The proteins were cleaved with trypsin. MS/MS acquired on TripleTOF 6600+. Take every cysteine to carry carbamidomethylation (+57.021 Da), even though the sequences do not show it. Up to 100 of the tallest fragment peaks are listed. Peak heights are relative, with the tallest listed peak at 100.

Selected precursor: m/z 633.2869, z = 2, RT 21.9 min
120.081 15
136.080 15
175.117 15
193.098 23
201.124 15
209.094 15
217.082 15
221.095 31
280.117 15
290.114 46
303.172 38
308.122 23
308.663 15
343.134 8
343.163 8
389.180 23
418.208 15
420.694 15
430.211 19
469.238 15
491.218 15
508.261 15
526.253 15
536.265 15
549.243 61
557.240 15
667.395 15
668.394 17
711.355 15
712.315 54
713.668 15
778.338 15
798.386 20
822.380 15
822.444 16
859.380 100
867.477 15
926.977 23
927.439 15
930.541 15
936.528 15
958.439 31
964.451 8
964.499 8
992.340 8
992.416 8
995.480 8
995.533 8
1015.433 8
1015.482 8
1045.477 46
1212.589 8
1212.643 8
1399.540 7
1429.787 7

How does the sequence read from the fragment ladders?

Precursor at m/z 633.2869 and 2+, hence neutral mass 1264.559 Da.

y ladder, read from the C-terminal end, beginning with water plus a proton (19.018):
y1 175.117: +156.099 = R
y2 303.172: +128.055 = Q
y3 418.208: +115.036 = D
y4 549.243: +131.035 = M
y5 712.315: +163.072 = Y
y6 859.380: +147.065 = F
y7 958.439: +99.059 = V
y8 1045.477: +87.038 = S
Mass difference, last y ion to MH+: 220.09 = tentatively G + Y, order unknown

The b series is read from the N-terminus and starts from a proton (1.007):
b2 221.095: +220.088 = tentatively G + Y, order unknown
b3 308.122: +87.027 = S

Partial sequence: (220.088 Da)SVFYMDQR.

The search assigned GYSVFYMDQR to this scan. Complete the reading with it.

Gap 220.088 -> GY (220.085)
The whole peptide comes to 1264.555 Da, against 1264.559 measured.

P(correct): 99%
Identified fragments: 120.081 [immonium F] | 175.117 [y1+] | 193.098 [a2+] | 221.095 [b2+] | 290.114 [b3-H2O+] | 303.172 [y2+] | 308.122 [b3+] | 389.180 [b4-H2O+] | 418.208 [y3+] | 549.243 [y4+] | 712.315 [y5+] | 859.380 [y6+] | 958.439 [y7+] | 1045.477 [y8+]